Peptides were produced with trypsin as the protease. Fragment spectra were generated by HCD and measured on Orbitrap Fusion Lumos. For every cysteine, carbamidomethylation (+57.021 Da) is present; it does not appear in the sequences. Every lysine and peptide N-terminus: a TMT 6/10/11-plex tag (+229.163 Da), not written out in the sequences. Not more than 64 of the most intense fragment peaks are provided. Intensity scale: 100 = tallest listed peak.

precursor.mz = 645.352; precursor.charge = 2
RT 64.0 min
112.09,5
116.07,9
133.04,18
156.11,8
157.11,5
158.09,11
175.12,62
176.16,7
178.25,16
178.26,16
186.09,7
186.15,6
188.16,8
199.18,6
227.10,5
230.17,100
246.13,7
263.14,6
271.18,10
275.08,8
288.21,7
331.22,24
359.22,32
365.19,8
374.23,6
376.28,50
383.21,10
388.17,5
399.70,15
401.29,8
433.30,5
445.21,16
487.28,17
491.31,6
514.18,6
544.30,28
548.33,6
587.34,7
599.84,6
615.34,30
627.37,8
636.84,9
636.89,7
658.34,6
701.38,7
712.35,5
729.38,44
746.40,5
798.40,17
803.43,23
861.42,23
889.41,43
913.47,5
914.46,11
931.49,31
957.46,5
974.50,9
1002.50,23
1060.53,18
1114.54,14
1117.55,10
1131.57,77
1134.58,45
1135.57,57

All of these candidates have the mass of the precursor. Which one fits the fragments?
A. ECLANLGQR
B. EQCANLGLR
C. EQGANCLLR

Option: C; peptide: EQGANCLLR.

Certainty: 0.99
Peak assignments: 175.12 (y1) | 288.21 (y2) | 401.29 (y3) | 746.40 (y6) | 803.43 (y7) | 931.49 (y8) | 359.22 (b1) | 487.28 (b2) | 544.30 (b3) | 615.34 (b4) | 729.38 (b5) | 889.41 (b6) | 1002.50 (b7) | 157.11 (y1-H2O) | 158.09 (y1-NH3) | 271.18 (y2-NH3) | 658.34 (y5-NH3) | 365.19 (y6-NH3++) | 914.46 (y8-NH3) | 712.35 (b5-NH3) | 331.22 (a1) | 587.34 (a4) | 701.38 (a5) | 861.42 (a6) | 974.50 (a7) | 636.84 (precursor-NH3++) | 388.17 (internal-NCL) | 112.09 (Imm-R-NH3) | 133.04 (Imm-C(cam)) | 230.17 (cleaved tag)